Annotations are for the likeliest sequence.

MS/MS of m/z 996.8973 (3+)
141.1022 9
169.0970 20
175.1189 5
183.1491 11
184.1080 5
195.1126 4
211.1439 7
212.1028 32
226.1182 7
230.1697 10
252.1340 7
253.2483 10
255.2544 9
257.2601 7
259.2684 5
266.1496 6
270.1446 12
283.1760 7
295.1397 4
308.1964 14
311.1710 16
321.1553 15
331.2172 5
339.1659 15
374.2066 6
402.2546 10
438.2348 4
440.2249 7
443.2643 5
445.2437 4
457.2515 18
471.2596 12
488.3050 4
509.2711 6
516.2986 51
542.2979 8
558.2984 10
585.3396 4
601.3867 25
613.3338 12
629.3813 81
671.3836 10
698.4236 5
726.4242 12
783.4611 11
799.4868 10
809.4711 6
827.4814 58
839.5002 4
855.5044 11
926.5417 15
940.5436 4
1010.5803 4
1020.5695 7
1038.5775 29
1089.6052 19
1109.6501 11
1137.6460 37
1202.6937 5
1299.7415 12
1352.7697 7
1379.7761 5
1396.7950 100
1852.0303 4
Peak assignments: y1 175.1189 | y4 457.2515 | y5 558.2984 | y6 671.3836 | y8 855.5044 | y9 926.5417 | y10 1089.6052 | y11 1202.6937 | y12 1299.7415 | y13 1396.7950 | y18 1852.0303 | b1 331.2172 | b2 402.2546 | b3 516.2986 | b4 629.3813 | b6 827.4814 | b8 1038.5775 | b9 1137.6460 | y4-NH3 440.2249 | y13-NH3 1379.7761 | b6-H2O 809.4711 | b8-H2O 1020.5695 | a3 488.3050 | a4 601.3867 | a6 799.4868 | a8 1010.5803 | a9 1109.6501 | int PA-CO 141.1022 | int PA 169.0970 | int LP-CO 183.1491 | int PN-CO 184.1080 | int PP 195.1126 | int LP 211.1439 | int PN 212.1028 | int PQ 226.1182 | int PAT-H2O 252.1340 | int PAT 270.1446 | int PPI 308.1964 | int PNV 311.1710 | int PIY 374.2066 | int PIYA 445.2437 | int PPIY 471.2596 | int PTPNV 509.2711 | int PPIYA 542.2979 | int PPIYAA 613.3338 | cleaved tag 230.1697
Sequence: [TMT6plex]-TANLPTPNVPATSVPPIYAALLTPQGR, probability 99%
Chemical formula: C133[13C]4H223N34[15N]O39
Calculated mass: 2987.6647 Da
Explained intensity: 85%
Bond coverage: 17 of 26

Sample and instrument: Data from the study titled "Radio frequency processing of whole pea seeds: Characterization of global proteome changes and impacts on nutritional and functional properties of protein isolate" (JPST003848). Species sampled: Lathyrus oleraceus subsp. oleraceus. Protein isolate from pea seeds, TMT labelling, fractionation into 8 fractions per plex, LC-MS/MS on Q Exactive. The sample: material: seed protein isolate. Peptides were produced with trypsin as the protease. Data acquired on Q Exactive.